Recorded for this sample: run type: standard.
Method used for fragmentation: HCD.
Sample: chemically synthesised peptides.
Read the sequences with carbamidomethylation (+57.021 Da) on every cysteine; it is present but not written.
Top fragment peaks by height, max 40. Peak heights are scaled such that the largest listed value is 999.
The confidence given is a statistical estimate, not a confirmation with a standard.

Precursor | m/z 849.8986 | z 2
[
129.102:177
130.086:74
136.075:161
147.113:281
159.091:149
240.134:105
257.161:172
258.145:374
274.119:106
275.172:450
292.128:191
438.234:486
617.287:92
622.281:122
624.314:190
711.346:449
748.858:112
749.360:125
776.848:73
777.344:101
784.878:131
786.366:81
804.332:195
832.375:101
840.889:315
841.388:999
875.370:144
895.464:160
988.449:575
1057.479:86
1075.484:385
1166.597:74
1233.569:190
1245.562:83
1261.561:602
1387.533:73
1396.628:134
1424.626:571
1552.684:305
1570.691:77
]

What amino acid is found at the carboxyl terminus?
Lysine, K.

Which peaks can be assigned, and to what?
147.113 y1 +K; 275.172 y2 +Q; 438.234 y3 +Y; 624.314 y4 +W; 711.346 y5 +S; 895.464 y7 +AI; 1166.597 y9 +RD; 748.858 y12^2 +SNE; 804.332 b7; 875.370 b8 +A; 988.449 b9 +I; 1075.484 b10 +S; 1261.561 b11 +W; 1424.626 b12 +Y; 1552.684 b13 +Q; 776.848 b13^2; 129.102 y1-H2O; 130.086 y1-NH3; 257.161 y2-H2O; 258.145 y2-NH3; 1057.479 b10-H2O; 622.281 b11-H2O^2; 1233.569 a11; 1396.628 a12; 840.889 precursor-H2O^2; 841.388 precursor-NH3^2; 274.119 internal SW; 292.128 internal YQ; 136.075 imm. Y; 159.091 imm. W; 749.360 y12^2+i; 777.344 b13^2+i

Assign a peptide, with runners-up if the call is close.
MASNERDAISWYQK
Est. probability: 0.99

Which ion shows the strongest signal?
The ion at m/z 841.388 is precursor-NH3^2, corresponding to the whole peptide after loss of ammonia.

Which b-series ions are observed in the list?
b7, b8, b9, b10, b11, b12 and b13.

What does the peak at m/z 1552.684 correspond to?
m/z 1552.684 is labelled b13, which refers to the first 13 residues (MASNERDAISWYQ), charge 1+.

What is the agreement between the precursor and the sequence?
Since the calculated m/z is 849.8989, the error works out to -0.3 ppm.